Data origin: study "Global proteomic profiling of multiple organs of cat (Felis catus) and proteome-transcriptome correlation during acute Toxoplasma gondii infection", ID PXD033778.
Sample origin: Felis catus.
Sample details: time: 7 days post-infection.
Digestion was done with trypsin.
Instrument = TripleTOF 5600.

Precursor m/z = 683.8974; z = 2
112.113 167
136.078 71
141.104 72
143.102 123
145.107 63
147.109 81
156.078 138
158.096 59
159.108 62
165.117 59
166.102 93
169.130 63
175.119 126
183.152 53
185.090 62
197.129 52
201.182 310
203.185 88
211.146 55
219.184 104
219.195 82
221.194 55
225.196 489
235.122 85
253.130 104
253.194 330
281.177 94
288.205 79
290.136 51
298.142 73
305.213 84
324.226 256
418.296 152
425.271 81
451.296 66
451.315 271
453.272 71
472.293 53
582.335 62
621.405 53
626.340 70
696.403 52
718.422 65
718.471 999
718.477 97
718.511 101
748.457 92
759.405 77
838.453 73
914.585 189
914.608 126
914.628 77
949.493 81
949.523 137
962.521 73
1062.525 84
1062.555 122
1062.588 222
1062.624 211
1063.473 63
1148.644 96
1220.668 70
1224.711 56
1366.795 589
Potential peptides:
1. [iTRAQ8plex]-LYQELQIR 90%
Molecular formula: C55[13C]7H103N16[15N]O17 | Theoretical neutral mass: 1365.7923 Da | Error: -8.8 ppm | Intensity explained: 18% | Protein: SH3 domain-containing protein (PPP1R13B, A0ABI7XF35) | Residues: 287-294 | Neutral mass: 1365.780 Da | Order not fixed by the main ion series: Y2-E4, L5-Q6
Assignments: 136.078 (imm Y), 175.119 (y(1)), 288.205 (y(2)), 305.213 (intact tag), 418.296 (b(1)), 838.453 (b(4)), 949.523 (y(7)), 1062.588 (b(6)-NH3), 1366.795 (precursor)